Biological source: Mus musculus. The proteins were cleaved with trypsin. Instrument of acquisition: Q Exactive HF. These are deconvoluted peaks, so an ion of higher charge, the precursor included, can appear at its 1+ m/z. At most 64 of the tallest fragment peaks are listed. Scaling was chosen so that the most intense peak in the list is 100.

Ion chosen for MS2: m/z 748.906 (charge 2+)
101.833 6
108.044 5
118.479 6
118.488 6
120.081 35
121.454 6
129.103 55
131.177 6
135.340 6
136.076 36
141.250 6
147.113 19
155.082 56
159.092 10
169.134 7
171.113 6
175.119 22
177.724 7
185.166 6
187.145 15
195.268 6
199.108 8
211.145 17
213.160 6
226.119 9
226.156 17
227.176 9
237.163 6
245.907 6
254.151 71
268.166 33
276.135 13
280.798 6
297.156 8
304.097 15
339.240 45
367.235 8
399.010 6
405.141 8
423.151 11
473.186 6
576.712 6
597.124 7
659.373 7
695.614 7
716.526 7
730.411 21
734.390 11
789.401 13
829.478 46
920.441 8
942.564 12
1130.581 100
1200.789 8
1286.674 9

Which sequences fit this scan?
IPGVPIMYLSNHR (99%)

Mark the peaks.
y1: 175.119
y6: 789.401
y7: 920.441
y9: 1130.581
y11: 1286.674
b2: 211.145
b3: 268.166
b4: 367.235
a4: 339.240
internal PGV: 254.151
Imm-Y: 136.076

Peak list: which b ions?
b2, b3 and b4.

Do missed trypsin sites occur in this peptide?
Zero missed sites.

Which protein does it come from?
rRNA-processing protein FCF1 homolog (Fcf1, Q9CTH6), residues 171 to 183.